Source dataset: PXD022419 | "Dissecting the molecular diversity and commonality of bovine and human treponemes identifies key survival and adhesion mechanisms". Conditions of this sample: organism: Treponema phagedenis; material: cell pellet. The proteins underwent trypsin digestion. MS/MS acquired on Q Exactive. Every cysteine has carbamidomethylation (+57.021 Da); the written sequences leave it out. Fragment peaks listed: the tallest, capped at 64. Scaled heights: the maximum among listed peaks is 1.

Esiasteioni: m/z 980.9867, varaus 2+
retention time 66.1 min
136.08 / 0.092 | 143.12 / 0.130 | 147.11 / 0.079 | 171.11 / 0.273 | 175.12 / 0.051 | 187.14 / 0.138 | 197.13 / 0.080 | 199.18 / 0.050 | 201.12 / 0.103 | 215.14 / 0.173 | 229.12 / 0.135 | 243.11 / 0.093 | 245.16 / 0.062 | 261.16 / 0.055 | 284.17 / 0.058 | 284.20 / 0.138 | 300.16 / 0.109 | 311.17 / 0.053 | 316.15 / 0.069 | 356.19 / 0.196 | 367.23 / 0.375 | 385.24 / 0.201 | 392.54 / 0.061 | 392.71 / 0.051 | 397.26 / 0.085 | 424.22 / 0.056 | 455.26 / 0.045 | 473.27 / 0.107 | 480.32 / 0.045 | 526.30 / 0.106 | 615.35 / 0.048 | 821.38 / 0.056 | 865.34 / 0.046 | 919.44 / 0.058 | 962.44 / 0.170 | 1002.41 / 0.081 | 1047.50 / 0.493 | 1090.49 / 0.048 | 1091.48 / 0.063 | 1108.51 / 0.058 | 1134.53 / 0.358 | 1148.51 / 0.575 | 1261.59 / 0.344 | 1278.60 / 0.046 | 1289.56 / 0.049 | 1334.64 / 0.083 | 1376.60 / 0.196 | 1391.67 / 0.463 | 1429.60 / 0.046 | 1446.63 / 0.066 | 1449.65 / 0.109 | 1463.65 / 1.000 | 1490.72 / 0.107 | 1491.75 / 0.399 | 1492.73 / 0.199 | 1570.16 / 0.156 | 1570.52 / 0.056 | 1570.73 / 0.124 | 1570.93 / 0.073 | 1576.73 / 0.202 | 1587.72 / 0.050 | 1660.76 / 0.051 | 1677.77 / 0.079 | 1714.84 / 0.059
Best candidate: AVLTISDLGECFEELHK - 99%
PTMs: only the fixed ones | Theoretical neutral mass: 1959.9612 Da | Matched intensity: 54% | Bond coverage: 13 of 16 | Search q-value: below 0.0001 | Protein: NAD-dependent protein deacetylase (cobB, A0A0B7H155) | Residues: 230-246 | Observed mass: 1959.959 Da
Assigned peaks:
136.08 / 0.092 "?" | 143.12 / 0.130 "a2" | 147.11 / 0.079 "y1" | 171.11 / 0.273 "b2" | 175.12 / 0.051 "?" | 187.14 / 0.138 "internal LT-CO" | 197.13 / 0.080 "internal LT-H2O" | 199.18 / 0.050 "?" | 201.12 / 0.103 "internal IS" | 215.14 / 0.173 "internal LT" | 229.12 / 0.135 "internal DL" | 243.11 / 0.093 "?" | 245.16 / 0.062 "?" | 261.16 / 0.055 "?" | 284.17 / 0.058 "y2" | 284.20 / 0.138 "b3" | 300.16 / 0.109 "internal LGE" | 311.17 / 0.053 "?" | 316.15 / 0.069 "internal ISD" | 356.19 / 0.196 "?" | 367.23 / 0.375 "b4-H2O" | 385.24 / 0.201 "b4" | 392.54 / 0.061 "?" | 392.71 / 0.051 "?" | 397.26 / 0.085 "y3" | 424.22 / 0.056 "?" | 455.26 / 0.045 "?" | 473.27 / 0.107 "?" | 480.32 / 0.045 "b5-H2O" | 526.30 / 0.106 "y4" | 615.35 / 0.048 "?" | 821.38 / 0.056 "?" | 865.34 / 0.046 "?" | 919.44 / 0.058 "?" | 962.44 / 0.170 "y7" | 1002.41 / 0.081 "?" | 1047.50 / 0.493 "?" | 1090.49 / 0.048 "?" | 1091.48 / 0.063 "y8" | 1108.51 / 0.058 "?" | 1134.53 / 0.358 "?" | 1148.51 / 0.575 "y9" | 1261.59 / 0.344 "y10" | 1278.60 / 0.046 "?" | 1289.56 / 0.049 "?" | 1334.64 / 0.083 "?" | 1376.60 / 0.196 "y11" | 1391.67 / 0.463 "?" | 1429.60 / 0.046 "?" | 1446.63 / 0.066 "y12-NH3" | 1449.65 / 0.109 "?" | 1463.65 / 1.000 "y12" | 1490.72 / 0.107 "?" | 1491.75 / 0.399 "?" | 1492.73 / 0.199 "?" | 1570.16 / 0.156 "?" | 1570.52 / 0.056 "?" | 1570.73 / 0.124 "?" | 1570.93 / 0.073 "?" | 1576.73 / 0.202 "y13" | 1587.72 / 0.050 "?" | 1660.76 / 0.051 "y14-NH3" | 1677.77 / 0.079 "?" | 1714.84 / 0.059 "?"
Another precursor seems to contribute: LGGQIVGSISGAVMAGGSQNR [z=2] - y1 175.12, b4 356.19, y9 919.44, y11 1047.50, y12 1134.53, y14 1334.64, y15 1391.67